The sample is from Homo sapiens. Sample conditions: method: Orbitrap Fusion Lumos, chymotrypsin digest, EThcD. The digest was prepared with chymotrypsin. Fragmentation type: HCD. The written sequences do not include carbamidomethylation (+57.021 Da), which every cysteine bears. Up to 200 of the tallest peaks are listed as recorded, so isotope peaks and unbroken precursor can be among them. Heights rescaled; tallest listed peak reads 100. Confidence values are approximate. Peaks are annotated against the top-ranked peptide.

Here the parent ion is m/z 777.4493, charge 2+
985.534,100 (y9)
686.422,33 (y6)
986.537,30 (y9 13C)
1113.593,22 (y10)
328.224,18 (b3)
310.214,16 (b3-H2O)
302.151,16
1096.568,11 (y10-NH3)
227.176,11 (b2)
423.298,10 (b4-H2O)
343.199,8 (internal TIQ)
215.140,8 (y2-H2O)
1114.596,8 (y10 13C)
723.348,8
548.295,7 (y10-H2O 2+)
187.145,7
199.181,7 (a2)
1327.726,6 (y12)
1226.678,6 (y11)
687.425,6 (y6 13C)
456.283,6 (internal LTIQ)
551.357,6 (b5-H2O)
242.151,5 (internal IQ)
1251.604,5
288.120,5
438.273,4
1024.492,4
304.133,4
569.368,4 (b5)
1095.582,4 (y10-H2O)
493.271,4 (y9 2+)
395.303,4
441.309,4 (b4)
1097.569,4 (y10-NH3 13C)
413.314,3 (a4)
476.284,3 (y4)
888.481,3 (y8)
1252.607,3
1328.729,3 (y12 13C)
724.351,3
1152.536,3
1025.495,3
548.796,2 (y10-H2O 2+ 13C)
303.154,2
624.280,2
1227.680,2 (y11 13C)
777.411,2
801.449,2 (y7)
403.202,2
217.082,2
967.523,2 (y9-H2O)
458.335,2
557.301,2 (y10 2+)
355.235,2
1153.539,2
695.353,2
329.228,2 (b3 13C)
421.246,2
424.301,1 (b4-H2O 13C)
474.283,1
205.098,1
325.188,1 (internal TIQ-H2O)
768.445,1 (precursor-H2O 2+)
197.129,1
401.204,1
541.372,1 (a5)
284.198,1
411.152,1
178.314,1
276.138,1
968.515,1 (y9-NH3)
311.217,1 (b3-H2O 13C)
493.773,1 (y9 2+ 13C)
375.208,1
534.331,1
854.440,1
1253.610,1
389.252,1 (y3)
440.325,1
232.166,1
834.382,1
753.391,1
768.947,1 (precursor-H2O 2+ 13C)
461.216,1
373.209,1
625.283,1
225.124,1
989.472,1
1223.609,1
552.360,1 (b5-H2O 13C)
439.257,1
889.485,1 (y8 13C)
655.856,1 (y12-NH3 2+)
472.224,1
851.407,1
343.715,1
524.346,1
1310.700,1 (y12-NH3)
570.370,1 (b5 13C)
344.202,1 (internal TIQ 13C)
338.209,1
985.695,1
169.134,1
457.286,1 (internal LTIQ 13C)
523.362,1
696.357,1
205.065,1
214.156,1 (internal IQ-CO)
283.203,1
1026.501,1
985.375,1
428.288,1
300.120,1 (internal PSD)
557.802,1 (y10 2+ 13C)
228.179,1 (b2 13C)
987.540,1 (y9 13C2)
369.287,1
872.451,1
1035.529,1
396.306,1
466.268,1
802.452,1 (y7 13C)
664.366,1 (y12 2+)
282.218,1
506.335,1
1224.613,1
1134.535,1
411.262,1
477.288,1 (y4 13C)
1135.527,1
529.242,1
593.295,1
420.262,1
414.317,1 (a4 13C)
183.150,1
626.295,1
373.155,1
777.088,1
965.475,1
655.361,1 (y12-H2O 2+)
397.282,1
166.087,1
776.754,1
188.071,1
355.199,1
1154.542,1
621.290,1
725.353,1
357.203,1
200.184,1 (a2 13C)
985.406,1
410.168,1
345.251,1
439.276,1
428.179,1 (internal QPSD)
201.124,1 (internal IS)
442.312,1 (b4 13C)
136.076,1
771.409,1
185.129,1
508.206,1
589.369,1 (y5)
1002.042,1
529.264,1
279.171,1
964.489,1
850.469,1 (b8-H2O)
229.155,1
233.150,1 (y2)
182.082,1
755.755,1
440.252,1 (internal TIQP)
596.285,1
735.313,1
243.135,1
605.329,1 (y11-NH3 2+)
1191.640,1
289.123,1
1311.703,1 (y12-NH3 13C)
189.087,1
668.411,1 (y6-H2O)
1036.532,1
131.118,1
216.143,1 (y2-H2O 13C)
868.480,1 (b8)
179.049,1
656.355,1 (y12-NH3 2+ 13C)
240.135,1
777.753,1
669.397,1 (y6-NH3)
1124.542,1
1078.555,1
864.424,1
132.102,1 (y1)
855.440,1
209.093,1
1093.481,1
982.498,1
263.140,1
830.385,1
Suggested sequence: LLTIQPSDPISRTL
How sure: 0.99
Molecular formula: C69H120N18O22; Monoisotopic mass: 1552.8825 Da; Mass error: +1.0 ppm; Share of listed intensity explained: 73%; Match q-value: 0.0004